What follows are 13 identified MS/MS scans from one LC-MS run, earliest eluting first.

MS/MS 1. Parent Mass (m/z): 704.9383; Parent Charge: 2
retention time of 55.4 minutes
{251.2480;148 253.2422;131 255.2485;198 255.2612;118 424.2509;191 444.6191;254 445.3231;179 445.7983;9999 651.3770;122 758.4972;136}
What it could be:
- [TMT6plex]-GHVQPVSVK[TMT6plex] - 90%
Molecular formula: C58[13C]8H111N15[15N]2O16
Fragment ions: {"b2": 424.25, "y5": 758.50, "b4": 651.38}

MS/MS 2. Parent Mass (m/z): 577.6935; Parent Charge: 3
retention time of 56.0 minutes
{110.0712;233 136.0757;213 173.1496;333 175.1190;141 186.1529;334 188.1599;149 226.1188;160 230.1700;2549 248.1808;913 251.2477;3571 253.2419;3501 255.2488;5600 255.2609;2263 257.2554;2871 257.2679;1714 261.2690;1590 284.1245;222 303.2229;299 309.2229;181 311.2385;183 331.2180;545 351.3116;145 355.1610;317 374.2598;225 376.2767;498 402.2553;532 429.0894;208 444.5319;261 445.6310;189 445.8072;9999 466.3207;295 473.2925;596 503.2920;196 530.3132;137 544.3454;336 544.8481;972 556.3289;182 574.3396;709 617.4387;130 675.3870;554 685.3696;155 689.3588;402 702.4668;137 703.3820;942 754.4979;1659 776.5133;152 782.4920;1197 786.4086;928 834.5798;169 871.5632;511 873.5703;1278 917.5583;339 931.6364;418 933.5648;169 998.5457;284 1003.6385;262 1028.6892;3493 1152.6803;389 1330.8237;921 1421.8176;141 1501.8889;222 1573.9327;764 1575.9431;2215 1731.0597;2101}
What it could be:
- [TMT6plex]-TAATEPPTK[TMT6plex]K[TMT6plex] - 90%
Molecular formula: C69[13C]12H138N15[15N]3O22
Fragment ions: {"y5": 1028.69, "tag ion": 230.17, "precursor": 1731.06, "b5": 703.38, "b4": 574.34, "b3": 473.29, "a5": 675.39, "b1": 331.22, "b2": 402.26, "y1": 376.28, "y4": 931.64, "a1": 303.22, "y4²⁺": 466.32, "b8": 998.55, "a2": 374.26, "b4-H2O": 556.33, "y3": 834.58, "b5-H2O": 685.37}

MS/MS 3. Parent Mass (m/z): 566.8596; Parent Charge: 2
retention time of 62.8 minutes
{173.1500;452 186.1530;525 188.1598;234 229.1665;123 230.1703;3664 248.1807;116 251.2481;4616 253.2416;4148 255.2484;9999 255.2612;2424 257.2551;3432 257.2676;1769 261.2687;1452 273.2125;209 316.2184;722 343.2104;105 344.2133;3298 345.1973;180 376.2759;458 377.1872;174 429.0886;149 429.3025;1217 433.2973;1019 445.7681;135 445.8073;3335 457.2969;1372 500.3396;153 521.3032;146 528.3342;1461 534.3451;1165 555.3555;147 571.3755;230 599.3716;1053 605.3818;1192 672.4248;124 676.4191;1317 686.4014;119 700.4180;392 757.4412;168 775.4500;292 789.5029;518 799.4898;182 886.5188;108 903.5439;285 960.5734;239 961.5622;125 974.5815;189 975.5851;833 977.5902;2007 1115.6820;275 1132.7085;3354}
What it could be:
- [TMT6plex]-NIAATGK[TMT6plex] - 99%
Molecular formula: C44[13C]8H91N11[15N]2O14; Source protein: Alpha-1,4 glucan phosphorylase (A0A3Q2CIL7); Residues: 848-854
Fragment ions: {"tag ion": 230.17, "precursor": 1132.71, "b1": 344.21, "b3": 528.33, "b2": 457.30, "y5": 676.42, "a2": 429.30, "y4": 605.38, "y3": 534.35, "b4": 599.37, "y2": 433.30, "a1": 316.22, "y6": 789.50, "y1": 376.28, "b5": 700.42, "a4": 571.38, "b6": 757.44, "a3": 500.34, "a5": 672.42}

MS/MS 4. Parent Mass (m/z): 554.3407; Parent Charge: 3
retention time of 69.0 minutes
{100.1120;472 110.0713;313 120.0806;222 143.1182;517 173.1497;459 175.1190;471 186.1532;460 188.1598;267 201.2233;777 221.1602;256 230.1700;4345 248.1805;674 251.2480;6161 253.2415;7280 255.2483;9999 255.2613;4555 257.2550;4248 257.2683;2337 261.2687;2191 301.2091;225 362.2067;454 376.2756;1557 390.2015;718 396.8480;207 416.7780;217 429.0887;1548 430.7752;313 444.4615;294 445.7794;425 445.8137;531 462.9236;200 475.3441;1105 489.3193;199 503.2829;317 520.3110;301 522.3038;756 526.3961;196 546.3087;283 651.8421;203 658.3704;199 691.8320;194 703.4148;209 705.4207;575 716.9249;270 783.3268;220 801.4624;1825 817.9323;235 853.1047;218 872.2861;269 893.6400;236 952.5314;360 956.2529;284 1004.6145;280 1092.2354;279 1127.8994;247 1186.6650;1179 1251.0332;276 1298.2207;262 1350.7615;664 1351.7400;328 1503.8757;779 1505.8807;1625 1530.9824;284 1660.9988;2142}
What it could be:
- [TMT6plex]-C[Carbamidomethyl]IK[TMT6plex]PNDVK[TMT6plex] - 90%
Molecular formula: C65[13C]12H132N15[15N]3O19S; Source protein: Unconventional myosin-Id (A0A3Q2DSM8); Residues: 589-596
Fragment ions: {"tag ion": 230.17, "precursor": 1661.00, "y5": 801.46, "y1": 376.28, "b6": 1186.67, "y2": 475.34, "b1": 390.20, "a1": 362.21, "b2": 503.28, "b3²⁺": 430.78}

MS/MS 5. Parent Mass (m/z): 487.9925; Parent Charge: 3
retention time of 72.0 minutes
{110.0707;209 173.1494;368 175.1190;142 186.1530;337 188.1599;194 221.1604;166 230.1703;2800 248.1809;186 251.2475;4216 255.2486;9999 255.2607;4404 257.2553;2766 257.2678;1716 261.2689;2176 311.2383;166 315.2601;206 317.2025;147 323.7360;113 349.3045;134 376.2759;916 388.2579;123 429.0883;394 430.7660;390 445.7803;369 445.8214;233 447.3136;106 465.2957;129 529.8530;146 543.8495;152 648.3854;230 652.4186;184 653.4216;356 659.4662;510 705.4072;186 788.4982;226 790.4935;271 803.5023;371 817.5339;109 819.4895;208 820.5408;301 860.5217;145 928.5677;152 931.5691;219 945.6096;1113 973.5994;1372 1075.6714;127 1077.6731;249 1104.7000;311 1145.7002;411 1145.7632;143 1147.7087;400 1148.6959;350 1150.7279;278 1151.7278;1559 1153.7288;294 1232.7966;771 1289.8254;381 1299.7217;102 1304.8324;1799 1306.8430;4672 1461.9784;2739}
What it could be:
- [TMT6plex]-SK[TMT6plex]EGLIK[TMT6plex] - 90%
Molecular formula: C58[13C]12H123N12[15N]3O17; Source protein: hexokinase (A0A3Q2CRP7); Residues: 345-351
Fragment ions: {"tag ion": 230.17, "b5": 973.60, "a5": 945.61, "y1": 376.28, "y4": 659.47, "b4²⁺": 430.77, "b3": 803.50, "b6²⁺": 543.85, "b1": 317.20, "b4": 860.52, "y6": 1145.76}

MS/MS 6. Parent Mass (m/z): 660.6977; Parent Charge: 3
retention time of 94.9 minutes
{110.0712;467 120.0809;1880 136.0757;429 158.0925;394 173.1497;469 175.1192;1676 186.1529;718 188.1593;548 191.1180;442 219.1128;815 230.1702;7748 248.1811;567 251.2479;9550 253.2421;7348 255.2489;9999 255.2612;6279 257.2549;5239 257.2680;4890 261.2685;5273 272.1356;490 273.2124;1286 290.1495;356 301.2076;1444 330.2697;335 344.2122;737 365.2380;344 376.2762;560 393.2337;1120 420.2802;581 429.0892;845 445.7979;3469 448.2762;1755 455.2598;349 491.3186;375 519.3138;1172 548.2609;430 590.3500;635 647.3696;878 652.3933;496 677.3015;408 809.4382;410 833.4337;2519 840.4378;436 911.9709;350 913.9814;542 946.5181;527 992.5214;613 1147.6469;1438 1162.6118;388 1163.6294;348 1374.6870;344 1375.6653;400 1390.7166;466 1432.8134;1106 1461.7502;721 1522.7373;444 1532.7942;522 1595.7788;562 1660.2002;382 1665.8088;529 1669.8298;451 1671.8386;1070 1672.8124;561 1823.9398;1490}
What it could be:
- [TMT6plex]-AFAAGADIK[TMT6plex]EMQNR - 99%
Molecular formula: C80[13C]8H144N22[15N]2O25S; Source protein: Enoyl-CoA hydratase, mitochondrial (A0A3Q2FGB0); Residues: 94-107
Fragment ions: {"tag ion": 230.17, "b7": 833.43, "immonium F": 120.08, "b2": 448.28, "y1": 175.12, "b1": 301.21, "y7": 1147.65, "a1": 273.21, "b3": 519.31, "b10": 1432.81, "b5": 647.37, "y11": 1461.75, "b4": 590.35, "a2": 420.28, "b8": 946.52, "y12": 1532.79, "b9²⁺": 652.39, "y2-NH3": 272.14, "y10": 1390.72, "y13²⁺": 840.44, "y4": 548.26, "y5": 677.30, "y1-NH3": 158.09, "a3": 491.32, "internal FAA": 290.15}

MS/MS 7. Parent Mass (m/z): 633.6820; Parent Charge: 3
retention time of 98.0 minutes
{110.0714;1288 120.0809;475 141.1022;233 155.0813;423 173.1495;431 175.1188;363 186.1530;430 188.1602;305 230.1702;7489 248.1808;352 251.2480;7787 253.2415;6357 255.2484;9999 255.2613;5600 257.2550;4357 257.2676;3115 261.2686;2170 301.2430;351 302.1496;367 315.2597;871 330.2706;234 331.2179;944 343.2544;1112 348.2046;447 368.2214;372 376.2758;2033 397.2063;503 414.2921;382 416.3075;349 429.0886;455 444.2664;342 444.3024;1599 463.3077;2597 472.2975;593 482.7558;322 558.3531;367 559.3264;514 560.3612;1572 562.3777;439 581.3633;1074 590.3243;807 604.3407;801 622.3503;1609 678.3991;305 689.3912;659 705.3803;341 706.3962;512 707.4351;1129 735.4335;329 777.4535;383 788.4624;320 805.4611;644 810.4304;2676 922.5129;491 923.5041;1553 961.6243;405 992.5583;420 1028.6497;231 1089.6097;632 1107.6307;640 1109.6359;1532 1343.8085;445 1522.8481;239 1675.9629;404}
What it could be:
- [TMT6plex]-TIHNDPGFVVTLSNR - 90%
Molecular formula: C81[13C]4H136N23[15N]O25
Fragment ions: {"tag ion": 230.17, "b5": 810.43, "b2": 444.30, "immonium H": 110.07, "b3": 581.36, "b1": 331.22, "y5": 590.32, "y6": 689.39, "y10": 1089.61, "b5-NH3²⁺": 397.21, "immonium F": 120.08, "b4²⁺": 348.20, "y9": 992.56, "y1": 175.12, "a2": 416.31, "b7²⁺": 482.76, "y7": 788.46}
Probably mixed in: [TMT6plex]-IESFPSK[TMT6plex] (2+, m/z 633.38): y1 376.28, y2 463.31, b2 472.30, b3 559.33, y3 560.36, b4 706.40, y6 923.50

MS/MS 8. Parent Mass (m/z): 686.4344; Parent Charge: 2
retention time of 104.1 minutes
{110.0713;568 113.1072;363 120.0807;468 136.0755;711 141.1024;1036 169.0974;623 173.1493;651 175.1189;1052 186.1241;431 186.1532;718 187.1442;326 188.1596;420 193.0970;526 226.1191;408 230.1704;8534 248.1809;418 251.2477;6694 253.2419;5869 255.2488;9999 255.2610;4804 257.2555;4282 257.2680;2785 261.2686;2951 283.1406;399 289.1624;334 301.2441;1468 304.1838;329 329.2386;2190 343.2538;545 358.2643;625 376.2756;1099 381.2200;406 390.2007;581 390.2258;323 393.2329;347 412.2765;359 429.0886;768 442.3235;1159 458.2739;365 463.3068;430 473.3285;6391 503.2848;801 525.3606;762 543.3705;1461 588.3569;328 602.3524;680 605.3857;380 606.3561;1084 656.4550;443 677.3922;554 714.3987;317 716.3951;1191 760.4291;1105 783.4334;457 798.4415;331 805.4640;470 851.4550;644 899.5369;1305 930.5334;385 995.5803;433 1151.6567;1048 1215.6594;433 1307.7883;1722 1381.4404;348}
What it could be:
- [TMT6plex]-VLTIQDPK[TMT6plex] - 99%
Molecular formula: C57[13C]8H112N12[15N]2O17
Fragment ions: {"tag ion": 230.17, "y2": 473.33, "b1": 329.24, "a1": 301.24, "b3": 543.37, "b6": 899.54, "b2": 442.32, "y1": 376.28, "b3-H2O": 525.36, "y1-H2O": 358.26, "b4": 656.46, "y3": 588.36}

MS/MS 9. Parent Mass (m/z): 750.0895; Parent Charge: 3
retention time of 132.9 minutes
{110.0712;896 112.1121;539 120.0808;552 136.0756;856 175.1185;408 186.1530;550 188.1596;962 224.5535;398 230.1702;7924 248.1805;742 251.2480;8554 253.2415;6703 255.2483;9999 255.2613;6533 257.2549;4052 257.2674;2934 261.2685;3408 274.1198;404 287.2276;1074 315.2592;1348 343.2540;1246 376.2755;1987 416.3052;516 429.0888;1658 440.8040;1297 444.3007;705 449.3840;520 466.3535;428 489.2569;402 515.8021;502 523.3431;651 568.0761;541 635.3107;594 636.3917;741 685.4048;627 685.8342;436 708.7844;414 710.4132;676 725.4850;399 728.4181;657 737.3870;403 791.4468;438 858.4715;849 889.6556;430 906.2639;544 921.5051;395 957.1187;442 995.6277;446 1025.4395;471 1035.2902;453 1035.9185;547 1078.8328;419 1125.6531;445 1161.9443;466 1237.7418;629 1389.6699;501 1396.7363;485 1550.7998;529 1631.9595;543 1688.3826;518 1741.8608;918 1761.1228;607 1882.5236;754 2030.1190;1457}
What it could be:
- [TMT6plex]-ITM[Oxidation]YEQELDK[TMT6plex]FK[TMT6plex] - 90%
Molecular formula: C94[13C]12H169N18[15N]3O29S; Source protein: ATP synthase subunit d, mitochondrial (A0A3Q2EHS2); Residues: 112-123
Fragment ions: {"tag ion": 230.17, "y1": 376.28, "a1": 315.26, "y3²⁺": 440.80, "b1": 343.25, "immonium Y": 136.08, "b2": 444.30, "y2": 523.34, "immonium F": 120.08, "a2": 416.31, "y4": 995.63}

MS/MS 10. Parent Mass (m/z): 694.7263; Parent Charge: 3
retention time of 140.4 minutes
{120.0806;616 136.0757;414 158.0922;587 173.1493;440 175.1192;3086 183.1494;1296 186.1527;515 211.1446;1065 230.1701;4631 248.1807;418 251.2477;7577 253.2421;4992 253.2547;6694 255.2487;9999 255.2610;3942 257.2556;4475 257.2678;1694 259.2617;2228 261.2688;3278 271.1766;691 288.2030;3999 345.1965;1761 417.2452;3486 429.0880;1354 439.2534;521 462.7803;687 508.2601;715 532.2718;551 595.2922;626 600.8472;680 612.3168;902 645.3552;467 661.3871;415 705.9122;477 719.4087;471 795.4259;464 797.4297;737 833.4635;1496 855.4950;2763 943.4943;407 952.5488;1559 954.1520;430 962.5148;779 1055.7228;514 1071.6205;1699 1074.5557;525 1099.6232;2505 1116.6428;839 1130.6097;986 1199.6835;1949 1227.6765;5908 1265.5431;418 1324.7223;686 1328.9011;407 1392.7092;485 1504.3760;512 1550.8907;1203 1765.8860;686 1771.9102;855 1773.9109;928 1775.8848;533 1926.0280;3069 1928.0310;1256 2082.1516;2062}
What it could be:
- [TMT6plex]-DYSK[TMT6plex]FQPIIDELR - 99%
Molecular formula: C90[13C]8H154N20[15N]2O27; Source protein: Keratin 18a, tandem duplicate 1 (A0A3Q2DAG1); Residues: 131-143
Fragment ions: {"b6": 1227.68, "tag ion": 230.17, "y2": 288.20, "y3": 417.25, "y1": 175.12, "y7": 855.50, "b5": 1099.62, "precursor": 2082.15, "a6": 1199.68, "b1": 345.20, "a5": 1071.62, "b4": 952.55, "b10²⁺": 833.46, "b9": 1550.89, "y9": 1130.61, "b2": 508.26, "y2-NH3": 271.18, "b7": 1324.72, "b3": 595.29, "immonium F": 120.08, "y1-NH3": 158.09, "y4": 532.27, "internal PIID": 439.25, "b8²⁺": 719.41, "y5": 645.36, "immonium Y": 136.08}

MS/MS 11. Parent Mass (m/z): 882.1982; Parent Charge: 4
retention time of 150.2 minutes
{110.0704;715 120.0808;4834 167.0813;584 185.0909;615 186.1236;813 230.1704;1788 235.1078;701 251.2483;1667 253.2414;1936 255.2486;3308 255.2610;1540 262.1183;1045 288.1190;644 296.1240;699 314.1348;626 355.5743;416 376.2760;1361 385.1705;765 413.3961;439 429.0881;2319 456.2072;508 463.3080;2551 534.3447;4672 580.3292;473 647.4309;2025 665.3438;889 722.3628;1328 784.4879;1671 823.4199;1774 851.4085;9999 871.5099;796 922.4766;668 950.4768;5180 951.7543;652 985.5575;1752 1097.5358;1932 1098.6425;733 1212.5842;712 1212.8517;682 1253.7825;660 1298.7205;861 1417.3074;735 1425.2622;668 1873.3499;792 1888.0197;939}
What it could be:
- [TMT6plex]-TNYGGEVFNVDFSNPSEAAAQINSHIASK[TMT6plex] - 90%
Molecular formula: C149[13C]8H239N39[15N]2O51; Source protein: Serpin domain-containing protein (A0A3Q2DLZ7); Residues: 148-176
Fragment ions: {"b6": 851.41, "b7": 950.48, "immonium F": 120.08, "y3": 534.34, "y2": 463.31, "y4": 647.43, "b8": 1097.54, "tag ion": 230.17, "y7": 985.56, "y5": 784.49, "y1": 376.28, "b5": 722.36, "internal FN": 262.12, "b4": 665.34, "y6": 871.51, "internal PSEA": 385.17, "y8": 1098.64, "immonium H": 110.07, "internal FS": 235.11, "internal PSE-H2O": 296.12, "a7": 922.48, "internal SEA": 288.12, "internal PSE": 314.13, "internal PS": 185.09, "internal PS-H2O": 167.08, "internal PSEAA": 456.21, "a3": 580.33}

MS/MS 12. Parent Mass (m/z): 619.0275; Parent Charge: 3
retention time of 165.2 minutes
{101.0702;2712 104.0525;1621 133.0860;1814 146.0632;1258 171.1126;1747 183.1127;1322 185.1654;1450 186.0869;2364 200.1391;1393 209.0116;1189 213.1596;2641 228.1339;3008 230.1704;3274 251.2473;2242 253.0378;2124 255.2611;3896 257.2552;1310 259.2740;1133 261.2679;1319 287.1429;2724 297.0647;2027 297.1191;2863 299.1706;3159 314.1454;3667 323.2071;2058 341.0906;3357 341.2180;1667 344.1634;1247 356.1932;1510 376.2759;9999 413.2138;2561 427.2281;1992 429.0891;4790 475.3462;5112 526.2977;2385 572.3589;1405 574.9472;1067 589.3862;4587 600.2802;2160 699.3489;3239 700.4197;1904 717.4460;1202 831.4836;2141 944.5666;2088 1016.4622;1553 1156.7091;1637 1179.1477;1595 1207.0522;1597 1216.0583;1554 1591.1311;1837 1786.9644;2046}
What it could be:
- [Acetyl]-MIGQQVLVLNQNVK[TMT6plex] - 99%
Molecular formula: C79[13C]4H144N21[15N]O23S; Source protein: T-complex protein 1 subunit gamma (A0A3Q2DJW8); Residues: 1-14
Fragment ions: {"y1": 376.28, "y2": 475.35, "y3": 589.39, "internal GQQ": 314.15, "tag ion": 230.17, "b6": 699.35, "internal IGQ": 299.17, "b2": 287.14, "immonium Q": 101.07, "internal GQQV": 413.21, "b5": 600.28, "y5": 831.48, "y6": 944.57, "internal IGQQ": 427.23, "y4-NH3": 700.42, "internal QVL": 341.22, "immonium M": 104.05, "internal QQV": 356.19, "y3-NH3": 572.36, "a1": 146.06, "b3": 344.16, "y4": 717.45}

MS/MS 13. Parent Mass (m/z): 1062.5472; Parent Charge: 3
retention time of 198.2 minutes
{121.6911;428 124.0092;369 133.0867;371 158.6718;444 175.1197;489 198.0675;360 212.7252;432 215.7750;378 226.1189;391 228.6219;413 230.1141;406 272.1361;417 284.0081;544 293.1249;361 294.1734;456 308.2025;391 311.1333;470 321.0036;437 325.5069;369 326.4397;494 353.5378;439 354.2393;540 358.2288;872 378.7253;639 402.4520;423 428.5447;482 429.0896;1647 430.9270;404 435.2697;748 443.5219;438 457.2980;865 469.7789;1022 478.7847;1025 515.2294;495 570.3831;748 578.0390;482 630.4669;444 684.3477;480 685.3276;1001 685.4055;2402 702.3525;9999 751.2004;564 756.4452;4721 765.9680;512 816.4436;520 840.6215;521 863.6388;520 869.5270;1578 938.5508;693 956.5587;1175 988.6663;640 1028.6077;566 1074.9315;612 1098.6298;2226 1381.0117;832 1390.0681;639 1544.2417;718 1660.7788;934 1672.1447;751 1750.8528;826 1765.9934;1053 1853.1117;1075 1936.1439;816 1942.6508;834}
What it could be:
- [TMT6plex]-QVIDAISAAISQTPGC[Carbamidomethyl]SLLDVDPGASTNR - 90%
Molecular formula: C131[13C]4H226N37[15N]O48S; Source protein: Formimidoyltransferase-cyclodeaminase (A0A3Q2GP33); Residues: 18-46
Fragment ions: {"y7": 702.35, "b5": 756.45, "b4": 685.41, "b9": 1098.63, "b6": 869.53, "b7": 956.56, "y7-NH3": 685.33, "b1": 358.23, "b2": 457.30, "b3": 570.38, "b7-H2O": 938.55, "internal PGC[Carbamidomethyl]SL": 515.23, "y1": 175.12, "y7-H2O": 684.35, "y2-NH3": 272.14, "internal QT": 230.11, "internal PGA": 226.12}

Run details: The sample comes from Cyprinodon variegatus. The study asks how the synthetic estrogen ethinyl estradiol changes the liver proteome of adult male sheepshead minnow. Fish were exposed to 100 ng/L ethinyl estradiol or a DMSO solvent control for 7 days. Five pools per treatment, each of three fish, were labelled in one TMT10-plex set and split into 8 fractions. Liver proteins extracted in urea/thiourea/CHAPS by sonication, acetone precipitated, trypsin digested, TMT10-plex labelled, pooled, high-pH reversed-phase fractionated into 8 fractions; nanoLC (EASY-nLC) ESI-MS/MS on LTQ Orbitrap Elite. enzyme=trypsin. The instrument in this experiment was LTQ Orbitrap Elite.